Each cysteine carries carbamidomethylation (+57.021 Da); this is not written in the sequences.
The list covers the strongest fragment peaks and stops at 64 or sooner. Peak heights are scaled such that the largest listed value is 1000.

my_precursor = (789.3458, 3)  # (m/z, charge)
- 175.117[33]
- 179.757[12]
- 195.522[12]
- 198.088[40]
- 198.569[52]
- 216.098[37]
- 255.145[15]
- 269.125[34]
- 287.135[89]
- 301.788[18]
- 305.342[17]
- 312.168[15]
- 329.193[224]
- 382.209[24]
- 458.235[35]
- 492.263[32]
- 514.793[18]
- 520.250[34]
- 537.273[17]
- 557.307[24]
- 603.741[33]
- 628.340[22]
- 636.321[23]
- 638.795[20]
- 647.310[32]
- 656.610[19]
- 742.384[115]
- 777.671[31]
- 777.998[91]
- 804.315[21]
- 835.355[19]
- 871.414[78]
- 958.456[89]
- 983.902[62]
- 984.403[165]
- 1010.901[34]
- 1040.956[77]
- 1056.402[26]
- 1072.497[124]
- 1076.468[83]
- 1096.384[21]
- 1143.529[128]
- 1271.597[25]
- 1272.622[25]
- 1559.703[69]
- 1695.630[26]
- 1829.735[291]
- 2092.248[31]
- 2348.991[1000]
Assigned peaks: 175.117: y1 +R, 329.193: y3 +GP, 458.235: y4 +E, 557.307: y5 +V, 628.340: y6 +A, 742.384: y7 +N, 871.414: y8 +E, 958.456: y9 +S, 1072.497: y10 +N, 1143.529: y11 +A, 636.321: y12++ +K, 835.355: y15++ +TCD[Cation:Na], 1829.735: y16 +C, 983.902: y17++ +H, 216.098: b2 +QS, 287.135: b3 +A, 537.273: b5 +LH, 255.145: y2-NH3, 312.168: y3-NH3, 198.088: b2-H2O, 269.125: b3-H2O, 382.209: b4-H2O, 520.250: b5-NH3, 603.741: b10-NH3++, 804.315: b14-NH3++, 1010.901: b18-NH3++
Possible identities: {"QSALHCTCDKANSENAVEGPR and a sodium ion in place of a proton (+21.982 Da), position not fixed by the fragments": "90%"}
Protein: DUF7871 domain-containing protein (SMACR_00721, A0A8S9A3T3) | Residues: 31-51 | Species: Sordaria macrospora | Neutral mass: 2365.016 Da

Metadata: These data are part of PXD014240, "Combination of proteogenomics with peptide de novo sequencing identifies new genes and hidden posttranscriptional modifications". Biological source: Sordaria macrospora. Recorded for this sample: strain: R19027 (wild type); genotype: wild type; genome: PRJNA391581; material: mycelium; time: 7 days; medium: BMM liquid medium; method: trypsin digestion, pH 8. Cleavage enzyme: trypsin.